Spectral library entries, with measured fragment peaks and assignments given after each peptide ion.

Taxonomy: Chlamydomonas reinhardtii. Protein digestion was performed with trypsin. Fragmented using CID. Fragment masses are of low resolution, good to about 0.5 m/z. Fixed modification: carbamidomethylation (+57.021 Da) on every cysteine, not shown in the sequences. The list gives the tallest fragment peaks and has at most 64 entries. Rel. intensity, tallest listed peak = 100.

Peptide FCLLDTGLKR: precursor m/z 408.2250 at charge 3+
120.17 2
165.11 6
222.92 1
251.22 1
279.00 4
280.14 4 a2
287.88 51 y5++
289.20 2
291.10 5
295.11 1
301.29 4
303.26 1
308.12 15 b2
309.08 4
330.22 2
334.35 2
337.20 2
345.30 4 y6++
350.11 4
351.11 2
359.31 2
362.16 1
365.13 1
372.33 3
376.38 4
380.23 4
381.28 2
382.00 1
387.28 1
390.25 12
391.16 5
392.37 2
393.25 3
394.01 2
395.87 2
396.96 3
398.89 7
399.68 3
401.85 10 y7++
418.23 2
421.25 2 b3
444.26 8
445.31 3
449.49 3
458.51 100 y8++
473.27 2 y4
496.44 1
517.22 3
529.59 2
536.20 1
538.48 30 y9++
539.31 5
574.36 2
601.23 2
630.31 4
648.21 3
649.24 9 b5
650.18 4 b5 M+1
666.24 3
667.20 2
689.28 3 y6
690.27 2 y6 M+1
717.30 2
719.33 2
ID confidence: almost certain, 99%

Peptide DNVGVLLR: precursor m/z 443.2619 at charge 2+
175.38 3
185.26 2
212.24 4
213.20 3
229.48 2
230.29 31 b2
231.26 3
233.28 2
247.22 5
284.28 3
288.38 9 y2
301.26 10 a3
311.29 6
312.27 2
315.27 3
329.24 37 b3
330.42 7
355.24 3
358.25 2
368.24 2
369.29 8
386.17 14 b4
388.33 2
398.25 2
399.31 2
401.41 47 y3
402.35 11 y3 M+1
415.32 7
421.01 2
423.25 3
425.20 9
426.10 29
427.15 2
428.48 2
429.52 2
431.33 6
434.08 15 precursor-H2O++
434.91 11
457.31 2
459.32 3
467.23 3 b5-H2O
468.22 15 b5-NH3
469.29 3 b5-NH3 M+1
485.24 18 b5
486.23 5 b5 M+1
497.28 2
500.39 12 y4
501.37 3 y4 M+1
530.36 5
542.48 2
550.40 2
557.36 100 y5
558.33 28 y5 M+1
581.30 4 b6-NH3
583.45 5
598.31 5 b6
599.33 2 b6 M+1
601.31 2
625.27 7
626.26 2
656.43 24 y6
657.39 9 y6 M+1
694.33 2 b7-NH3
711.32 3
ID confidence: almost certain, 99%